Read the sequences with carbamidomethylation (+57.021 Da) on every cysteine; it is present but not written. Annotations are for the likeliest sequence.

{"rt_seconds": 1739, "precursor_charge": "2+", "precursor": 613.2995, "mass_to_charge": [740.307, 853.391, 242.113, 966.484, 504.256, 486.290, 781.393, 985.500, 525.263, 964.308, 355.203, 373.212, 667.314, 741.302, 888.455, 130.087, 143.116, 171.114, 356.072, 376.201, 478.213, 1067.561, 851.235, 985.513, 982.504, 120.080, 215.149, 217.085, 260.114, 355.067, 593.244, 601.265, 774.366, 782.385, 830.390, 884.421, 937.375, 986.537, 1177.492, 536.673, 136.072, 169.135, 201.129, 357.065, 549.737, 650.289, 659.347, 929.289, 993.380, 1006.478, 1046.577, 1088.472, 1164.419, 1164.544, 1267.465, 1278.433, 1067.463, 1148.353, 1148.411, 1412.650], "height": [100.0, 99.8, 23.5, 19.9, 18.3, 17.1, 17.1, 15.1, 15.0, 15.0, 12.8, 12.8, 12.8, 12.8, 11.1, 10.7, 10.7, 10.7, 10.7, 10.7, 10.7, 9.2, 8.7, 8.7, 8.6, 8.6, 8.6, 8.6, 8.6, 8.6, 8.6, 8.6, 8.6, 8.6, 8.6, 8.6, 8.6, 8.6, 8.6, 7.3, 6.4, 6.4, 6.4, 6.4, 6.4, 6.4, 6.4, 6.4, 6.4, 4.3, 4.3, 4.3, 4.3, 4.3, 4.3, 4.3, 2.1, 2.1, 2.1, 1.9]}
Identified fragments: 478.213 = y4, 593.244 = y5, 740.307 = y6, 853.391 = y7, 966.484 = y8, 486.290 = b5, 130.087 = y1-NH3, 525.263 = y9-H2O²⁺, 242.113 = b3-H2O, 120.080 = F immonium
Shortlist:
1. ASTLLFDDSEK [99%]
Monoisotopic mass: 1224.5874 Da | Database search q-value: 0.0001 | Protein: ethanolamine kinase (CEY00_Acc09958, A0A2R6R4H5) | Organism: Actinidia chinensis

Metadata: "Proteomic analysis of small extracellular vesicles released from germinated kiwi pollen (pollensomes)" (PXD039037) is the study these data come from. The sample was taken from Actinidia chinensis. Extracellular vesicles (pollensomes) were isolated from the medium of kiwi pollen germinated in vitro and profiled by proteomics. The aim was to characterise the vesicle proteome and its markers such as ALIX homolog. Sample details: material: extracellular vesicles from pollen; treatment: germinated pollen; medium: germination medium (10% sucrose, boric acid, calcium nitrate). Protease for the digest: trypsin. The mass spectrometer used for acquisition was TripleTOF 6600.